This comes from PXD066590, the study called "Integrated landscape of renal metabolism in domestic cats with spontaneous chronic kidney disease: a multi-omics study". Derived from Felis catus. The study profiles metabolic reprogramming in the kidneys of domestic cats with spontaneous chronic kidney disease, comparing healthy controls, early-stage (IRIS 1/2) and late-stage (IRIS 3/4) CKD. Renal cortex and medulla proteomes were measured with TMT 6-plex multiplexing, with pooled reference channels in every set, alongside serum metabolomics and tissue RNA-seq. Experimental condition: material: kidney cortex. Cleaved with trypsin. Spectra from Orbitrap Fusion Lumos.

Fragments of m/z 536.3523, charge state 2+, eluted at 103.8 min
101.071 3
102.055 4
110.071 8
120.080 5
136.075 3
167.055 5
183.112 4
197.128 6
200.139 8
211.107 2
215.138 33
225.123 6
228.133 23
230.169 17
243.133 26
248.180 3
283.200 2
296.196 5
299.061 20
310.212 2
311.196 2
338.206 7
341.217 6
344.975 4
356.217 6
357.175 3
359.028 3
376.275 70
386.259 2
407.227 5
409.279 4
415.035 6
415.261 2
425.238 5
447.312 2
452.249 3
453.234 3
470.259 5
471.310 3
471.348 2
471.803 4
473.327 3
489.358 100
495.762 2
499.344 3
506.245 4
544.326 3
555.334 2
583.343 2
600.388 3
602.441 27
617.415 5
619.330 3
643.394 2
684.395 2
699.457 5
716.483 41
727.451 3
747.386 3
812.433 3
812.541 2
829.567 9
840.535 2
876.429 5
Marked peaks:
376.275,y1 +K(+229.16)
489.358,y2 +I
602.441,y3 +I
716.483,y4 +N
829.567,y5 +L
243.133,b2 +EL
356.217,b3 +L
470.259,b4 +N
583.343,b5 +I
471.348,y2-H2O
699.457,y4-NH3
812.541,y5-NH3
225.123,b2-H2O
338.206,b3-H2O
452.249,b4-H2O
453.234,b4-NH3
102.055,a1
215.138,a2
200.139,LN-CO internal
228.133,LN internal
341.217,LLN internal
230.169,intact tag
Potential peptides:
1. ELLNIIK(+229.16): 95%
Formula: C47[13C]4H91N10[15N]O13; Precursor error: -0.2 ppm; Bond coverage: 5 of 6; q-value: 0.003; Observed mass: 1070.690 Da